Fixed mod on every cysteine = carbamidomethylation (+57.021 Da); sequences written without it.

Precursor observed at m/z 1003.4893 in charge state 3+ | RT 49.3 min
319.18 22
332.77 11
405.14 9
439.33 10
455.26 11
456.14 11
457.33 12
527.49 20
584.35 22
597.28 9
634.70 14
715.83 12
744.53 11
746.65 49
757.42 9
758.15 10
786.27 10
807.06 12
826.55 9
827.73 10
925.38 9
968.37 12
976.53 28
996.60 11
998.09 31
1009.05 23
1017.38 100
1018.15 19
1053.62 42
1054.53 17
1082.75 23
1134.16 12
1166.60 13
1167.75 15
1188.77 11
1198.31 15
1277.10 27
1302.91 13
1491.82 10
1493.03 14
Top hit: AADKASAETMPGSNVSPEVLGAVQNQHSGR, almost certain
Mods: none | Calculated monoisotopic mass: 3007.4418 Da | Precursor error: +1.4 ppm | Residues the ladder does not order: A1-A5, S6-E8, G12-V15, P17-V19, Q24-N25, S28-R30
Fragment annotation: 1017.38 is y(20)^2+, 746.65 is y(14)^2+, 1053.62 is y(10), 976.53 is b(10), 1277.10 is b(26)^2+ or y(25)^2+, 1082.75 is y(21)^2+, 319.18 is y(3), 584.35 is y(5), 1054.53 is y(10) iso1, 1166.60 is y(11), 968.37 is y(19)^2+, 715.83 is b(15)^2+, 457.33 is b(5), 456.14 is y(4), 744.53 is b(8), 1188.77 is y(23)-H2O^2+, 996.60 is y(9), 439.33 is b(5)-H2O, 1491.82 is y(14), 925.38 is y(8), 826.55 is y(7), 597.28 is b(7)-H2O

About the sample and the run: This one is from Methylorubrum extorquens PA1. Recorded for this sample: strain: PA1; material: bacterial cells; setting: in planta (Arabidopsis thaliana phyllosphere). Protein cleavage by trypsin. MS instrument: Orbitrap Fusion | fragmentation: HCD. Low-resolution MS/MS; allow 0.5 m/z on fragment masses.